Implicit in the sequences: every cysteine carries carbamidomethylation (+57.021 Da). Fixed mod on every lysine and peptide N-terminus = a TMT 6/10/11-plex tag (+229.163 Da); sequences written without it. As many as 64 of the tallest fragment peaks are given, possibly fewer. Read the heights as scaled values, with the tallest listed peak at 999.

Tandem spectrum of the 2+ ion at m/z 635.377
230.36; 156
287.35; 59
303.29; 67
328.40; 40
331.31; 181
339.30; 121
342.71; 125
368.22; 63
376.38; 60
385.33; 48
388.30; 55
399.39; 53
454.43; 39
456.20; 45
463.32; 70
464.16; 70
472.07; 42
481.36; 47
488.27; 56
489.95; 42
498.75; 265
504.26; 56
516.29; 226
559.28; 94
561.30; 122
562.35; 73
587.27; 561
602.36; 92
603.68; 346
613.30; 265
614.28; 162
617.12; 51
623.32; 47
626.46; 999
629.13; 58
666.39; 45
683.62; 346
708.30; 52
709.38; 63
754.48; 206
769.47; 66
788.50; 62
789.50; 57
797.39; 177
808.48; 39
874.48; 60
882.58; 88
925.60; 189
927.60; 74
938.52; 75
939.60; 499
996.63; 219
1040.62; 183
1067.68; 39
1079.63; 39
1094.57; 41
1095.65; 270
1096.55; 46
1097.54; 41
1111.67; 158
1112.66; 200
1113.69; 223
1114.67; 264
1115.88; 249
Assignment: TGQAPIQAVR
Probability correct: 99%
Formula: C52[13C]4H97N16[15N]O16 | Monoisotopic mass: 1268.7404 Da | Share of listed intensity explained: 51% | Backbone bonds with an ion: 8 of 9 | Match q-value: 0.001 | Residues the ladder does not order: P5-I6
Peak annotations:
230.36; 156 (n/a)
287.35; 59 (n/a)
303.29; 67 (a1)
328.40; 40 (n/a)
331.31; 181 (b1)
339.30; 121 (n/a)
342.71; 125 (y6 2+)
368.22; 63 (n/a)
376.38; 60 (n/a)
385.33; 48 (n/a)
388.30; 55 (b2)
399.39; 53 (n/a)
454.43; 39 (n/a)
456.20; 45 (y4-NH3)
463.32; 70 (n/a)
464.16; 70 (n/a)
472.07; 42 (n/a)
481.36; 47 (n/a)
488.27; 56 (a3)
489.95; 42 (n/a)
498.75; 265 (n/a)
504.26; 56 (n/a)
516.29; 226 (b3)
559.28; 94 (a4)
561.30; 122 (n/a)
562.35; 73 (n/a)
587.27; 561 (b4)
602.36; 92 (n/a)
603.68; 346 (n/a)
613.30; 265 (n/a)
614.28; 162 (n/a)
617.12; 51 (n/a)
623.32; 47 (n/a)
626.46; 999 (precursor-H2O 2+)
629.13; 58 (n/a)
666.39; 45 (n/a)
683.62; 346 (y6)
708.30; 52 (n/a)
709.38; 63 (n/a)
754.48; 206 (y7)
769.47; 66 (a6)
788.50; 62 (n/a)
789.50; 57 (n/a)
797.39; 177 (b6)
808.48; 39 (n/a)
874.48; 60 (n/a)
882.58; 88 (y8)
925.60; 189 (b7)
927.60; 74 (n/a)
938.52; 75 (n/a)
939.60; 499 (y9)
996.63; 219 (b8)
1040.62; 183 (n/a)
1067.68; 39 (a9)
1079.63; 39 (n/a)
1094.57; 41 (n/a)
1095.65; 270 (b9)
1096.55; 46 (b9 isotope)
1097.54; 41 (n/a)
1111.67; 158 (n/a)
1112.66; 200 (n/a)
1113.69; 223 (n/a)
1114.67; 264 (n/a)
1115.88; 249 (n/a)

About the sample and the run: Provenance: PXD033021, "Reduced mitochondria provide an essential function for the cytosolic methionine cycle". The sample material stems from Paratrimastix pyriformis. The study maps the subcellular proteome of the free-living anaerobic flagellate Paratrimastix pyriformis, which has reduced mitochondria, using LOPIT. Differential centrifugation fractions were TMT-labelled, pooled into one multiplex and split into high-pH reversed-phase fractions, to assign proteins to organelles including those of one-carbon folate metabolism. Conditions of this sample: material: cells; tmt channels: differential centrifugation subcellular fractions (LOPIT). Cleaved with trypsin. MS/MS on Orbitrap Fusion, fragmentation by CID. Expect fragment mass errors of up to 0.5 m/z.